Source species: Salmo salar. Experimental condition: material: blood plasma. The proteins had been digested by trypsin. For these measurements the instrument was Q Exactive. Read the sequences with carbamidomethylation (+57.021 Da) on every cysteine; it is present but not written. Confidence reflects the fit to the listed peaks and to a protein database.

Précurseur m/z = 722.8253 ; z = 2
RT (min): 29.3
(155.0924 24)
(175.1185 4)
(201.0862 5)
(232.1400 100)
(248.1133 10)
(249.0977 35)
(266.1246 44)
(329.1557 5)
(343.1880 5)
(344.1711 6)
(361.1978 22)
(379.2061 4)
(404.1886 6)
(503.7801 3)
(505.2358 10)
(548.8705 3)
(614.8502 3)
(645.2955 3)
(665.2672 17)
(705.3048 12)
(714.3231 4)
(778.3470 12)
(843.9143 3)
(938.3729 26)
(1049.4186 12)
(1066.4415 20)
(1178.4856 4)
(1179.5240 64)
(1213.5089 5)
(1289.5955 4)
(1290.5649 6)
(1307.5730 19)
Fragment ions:
| m/z | ion |
|---|---|
| 175.1185 | y1 |
| 232.1400 | y2 |
| 404.1886 | y4 |
| 505.2358 | y5 |
| 665.2672 | y6 |
| 778.3470 | y7 |
| 938.3729 | y8 |
| 1066.4415 | y9 |
| 1179.5240 | y10 |
| 1307.5730 | y11 |
| 266.1246 | b2 |
| 379.2061 | b3 |
| 1213.5089 | b10 |
| 329.1557 | y3-18 |
| 1049.4186 | y9-17 |
| 1290.5649 | y11-17 |
| 645.2955 | y11-18(2+) |
| 248.1133 | b2-18 |
| 249.0977 | b2-17 |
| 361.1978 | b3-18 |
Best hit: HQLQCLCTGN[Deamidated]GR (prob. 99%)
Chemical formula: C56H93N21O20S2 | Theoretical neutral mass: 1443.6347 Da | Explained intensity: 85% | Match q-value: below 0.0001 | Observed mass: 1443.636 Da